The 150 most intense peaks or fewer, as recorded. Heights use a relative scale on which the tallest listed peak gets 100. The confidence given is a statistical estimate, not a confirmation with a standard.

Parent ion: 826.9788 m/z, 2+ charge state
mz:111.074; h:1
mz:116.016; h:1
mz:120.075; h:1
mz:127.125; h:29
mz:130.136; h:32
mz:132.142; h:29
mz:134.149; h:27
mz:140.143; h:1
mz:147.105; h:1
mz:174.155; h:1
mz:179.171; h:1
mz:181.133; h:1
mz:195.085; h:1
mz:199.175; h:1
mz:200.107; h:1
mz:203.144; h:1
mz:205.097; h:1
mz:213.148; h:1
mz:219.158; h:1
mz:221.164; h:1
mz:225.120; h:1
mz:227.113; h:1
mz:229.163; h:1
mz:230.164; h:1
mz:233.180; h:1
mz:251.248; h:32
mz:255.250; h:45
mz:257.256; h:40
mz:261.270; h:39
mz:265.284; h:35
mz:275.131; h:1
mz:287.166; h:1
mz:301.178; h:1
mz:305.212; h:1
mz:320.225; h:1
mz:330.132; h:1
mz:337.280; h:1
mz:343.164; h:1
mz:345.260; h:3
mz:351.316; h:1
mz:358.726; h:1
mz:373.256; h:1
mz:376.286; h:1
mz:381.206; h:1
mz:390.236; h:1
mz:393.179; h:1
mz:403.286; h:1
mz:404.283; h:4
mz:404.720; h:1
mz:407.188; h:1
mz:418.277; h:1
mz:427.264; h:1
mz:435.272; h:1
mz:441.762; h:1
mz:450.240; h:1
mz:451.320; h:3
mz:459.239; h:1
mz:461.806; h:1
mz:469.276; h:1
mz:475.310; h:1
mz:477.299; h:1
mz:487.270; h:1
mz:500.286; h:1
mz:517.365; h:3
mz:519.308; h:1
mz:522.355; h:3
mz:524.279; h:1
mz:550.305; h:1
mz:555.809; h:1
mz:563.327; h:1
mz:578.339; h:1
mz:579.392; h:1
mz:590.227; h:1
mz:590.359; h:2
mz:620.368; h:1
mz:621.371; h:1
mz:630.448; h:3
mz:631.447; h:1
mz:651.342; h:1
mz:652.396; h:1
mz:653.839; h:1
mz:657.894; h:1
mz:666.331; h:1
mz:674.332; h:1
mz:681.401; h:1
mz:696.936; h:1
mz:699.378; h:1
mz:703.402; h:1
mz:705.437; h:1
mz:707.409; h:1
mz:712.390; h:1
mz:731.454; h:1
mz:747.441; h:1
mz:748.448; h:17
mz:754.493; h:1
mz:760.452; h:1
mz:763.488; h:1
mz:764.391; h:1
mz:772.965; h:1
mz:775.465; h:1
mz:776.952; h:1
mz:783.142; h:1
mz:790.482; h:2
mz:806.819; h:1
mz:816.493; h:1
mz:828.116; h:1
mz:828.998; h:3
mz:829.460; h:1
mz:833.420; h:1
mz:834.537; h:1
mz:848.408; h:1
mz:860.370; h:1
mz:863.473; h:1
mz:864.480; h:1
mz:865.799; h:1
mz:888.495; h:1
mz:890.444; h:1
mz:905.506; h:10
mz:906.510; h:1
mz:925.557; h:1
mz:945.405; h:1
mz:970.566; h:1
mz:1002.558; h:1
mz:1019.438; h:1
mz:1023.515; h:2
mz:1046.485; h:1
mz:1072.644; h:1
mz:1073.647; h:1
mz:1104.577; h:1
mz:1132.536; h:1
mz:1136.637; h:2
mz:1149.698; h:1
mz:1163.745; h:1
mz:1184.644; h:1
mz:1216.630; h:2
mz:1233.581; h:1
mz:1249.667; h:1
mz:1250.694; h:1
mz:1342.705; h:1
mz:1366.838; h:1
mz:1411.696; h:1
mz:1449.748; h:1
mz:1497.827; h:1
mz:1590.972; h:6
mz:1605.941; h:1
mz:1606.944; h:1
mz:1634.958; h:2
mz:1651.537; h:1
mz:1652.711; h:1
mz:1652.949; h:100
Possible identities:
1) (tmtpro)-VLLC(cam)DPEAK(tmtpro) (prob. 90%)
Formula: C61[13C]14H127N13[15N]4O21S
Error: -2.0 ppm
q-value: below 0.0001
Order taken from the database: none
Matched peaks: 1652.95 precursor, 130.14 reporter, 127.13 reporter, 132.14 reporter, 134.15 reporter, 748.45 y4, 905.51 b5, 404.28 b1, 517.37 b2, 630.45 b3, 451.32 y1, 522.36 y2, 790.48 b4, 1023.52 y6, 906.51 b5 13C, 863.47 y5, 305.21 whole tag, 376.29 a1, 1184.64 b8-H2O, 864.48 y5 13C, 1002.56 b6, 631.45 b3 13C, 1249.67 y8

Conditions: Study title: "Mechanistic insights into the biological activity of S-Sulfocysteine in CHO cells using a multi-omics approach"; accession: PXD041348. The sample was prepared from Cricetulus griseus. Sample conditions: run type: fraction series; strain: CHO-K1 GS; material: cells; extract: tryptic peptides, high pH reversed-phase fraction; fraction: fraction 3. Enzyme used for proteolysis: trypsin. Spectra from timsTOF Pro.